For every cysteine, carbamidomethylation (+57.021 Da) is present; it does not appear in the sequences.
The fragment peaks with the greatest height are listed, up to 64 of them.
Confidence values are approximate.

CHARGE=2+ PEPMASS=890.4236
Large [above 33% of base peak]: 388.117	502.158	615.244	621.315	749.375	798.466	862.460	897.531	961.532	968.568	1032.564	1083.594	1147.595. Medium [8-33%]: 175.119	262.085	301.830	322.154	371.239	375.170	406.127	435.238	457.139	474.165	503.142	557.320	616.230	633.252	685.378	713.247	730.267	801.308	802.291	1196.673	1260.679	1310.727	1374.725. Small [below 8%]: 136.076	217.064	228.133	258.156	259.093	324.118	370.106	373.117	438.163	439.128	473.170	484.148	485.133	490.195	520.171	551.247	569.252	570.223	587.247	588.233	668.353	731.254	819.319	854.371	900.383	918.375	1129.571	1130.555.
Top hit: EEM(ox)NLDAVLQWLM(ox)R
Posterior probability: 0.99
Alternatives: none in contention
PTMs: oxidation on M3 and oxidation on M13; Formula: C76H122N20O25S2; Calculated mass: 1778.8331 Da; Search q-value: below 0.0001; Precursor neutral mass: 1778.833 Da; Order not fixed by the main ion series: none
Matched peaks:
y9-CH4SO 1083.594
y9 1147.595
y6 862.460
y6-CH4SO 798.466
b3-H2O 388.117
y8-CH4SO 968.568
y8 1032.564
b5-H2O 615.244
y5 749.375
y4 621.315
y7 961.532
b4-H2O 502.158
y7-CH4SO 897.531
y4-CH4SO 557.320
y5-CH4SO 685.378
int M(ox)N 262.085
y11-CH4SO 1310.727
y11 1374.725
y3 435.238
y1 175.119
y10-CH4SO 1196.673
y10 1260.679
y2 322.154
b6-H2O 730.267
b7-H2O 801.308
b3 406.127
b4-NH3 503.142
y3-CH4SO 371.239
b5-NH3 616.230
b7-NH3 802.291
b5 633.252
int M(ox)NL 375.170
y2-CH4SO 258.156
b7 819.319
int M(ox)NLD 490.195
b4 520.171
b6-NH3 731.254
b2 259.093
b8-H2O 900.383
int NL 228.133
b5-CH4SO 569.252
y9-NH3 1130.555

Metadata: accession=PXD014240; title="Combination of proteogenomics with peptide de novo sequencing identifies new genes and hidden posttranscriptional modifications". organism=Sordaria macrospora. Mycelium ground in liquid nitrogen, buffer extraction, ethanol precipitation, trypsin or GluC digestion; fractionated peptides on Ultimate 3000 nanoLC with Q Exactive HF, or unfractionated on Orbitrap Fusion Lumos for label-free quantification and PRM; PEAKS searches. The sample: strain: R19027 (wild type); genotype: wild type; genome: PRJNA391581; material: mycelium; time: 7 days; medium: BMM liquid medium; method: trypsin digestion, pH 8. Proteins were cut into peptides with trypsin.